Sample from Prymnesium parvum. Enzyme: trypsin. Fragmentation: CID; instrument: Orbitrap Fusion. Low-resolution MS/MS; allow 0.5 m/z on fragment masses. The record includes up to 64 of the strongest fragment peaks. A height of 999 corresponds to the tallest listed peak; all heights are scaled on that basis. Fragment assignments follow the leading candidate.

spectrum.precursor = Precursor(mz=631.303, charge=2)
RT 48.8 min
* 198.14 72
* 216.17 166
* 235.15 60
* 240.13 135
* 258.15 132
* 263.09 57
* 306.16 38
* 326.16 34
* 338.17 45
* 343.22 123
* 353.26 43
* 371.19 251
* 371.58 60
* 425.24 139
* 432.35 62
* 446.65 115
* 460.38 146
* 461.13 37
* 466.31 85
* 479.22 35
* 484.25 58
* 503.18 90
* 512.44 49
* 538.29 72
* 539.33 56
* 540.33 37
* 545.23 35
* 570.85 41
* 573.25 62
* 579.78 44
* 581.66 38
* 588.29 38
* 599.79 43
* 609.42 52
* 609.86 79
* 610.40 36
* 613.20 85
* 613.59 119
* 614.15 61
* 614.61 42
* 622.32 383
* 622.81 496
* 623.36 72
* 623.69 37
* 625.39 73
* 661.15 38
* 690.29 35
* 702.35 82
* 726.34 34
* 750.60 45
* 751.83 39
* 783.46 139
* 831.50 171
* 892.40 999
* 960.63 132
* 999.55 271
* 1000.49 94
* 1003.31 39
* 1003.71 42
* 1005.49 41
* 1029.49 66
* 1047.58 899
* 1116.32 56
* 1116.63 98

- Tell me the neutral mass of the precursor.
  It comes to 1260.591 Da, via (m/z − 1.00728) × 2.

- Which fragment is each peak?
  338.17 [y(2)], 425.24 [y(3)], 538.29 [y(4)], 625.39 [y(5)], 726.34 [y(6)], 783.46 [y(7)], 999.55 [y(9)], 263.09 [b(2)], 479.22 [b(4)], 235.15 [a(2)], 622.32 [precursor-H2O++], 1000.49 [y(9) isotope]

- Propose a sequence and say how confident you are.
  VYSEGTSISYR - 0.99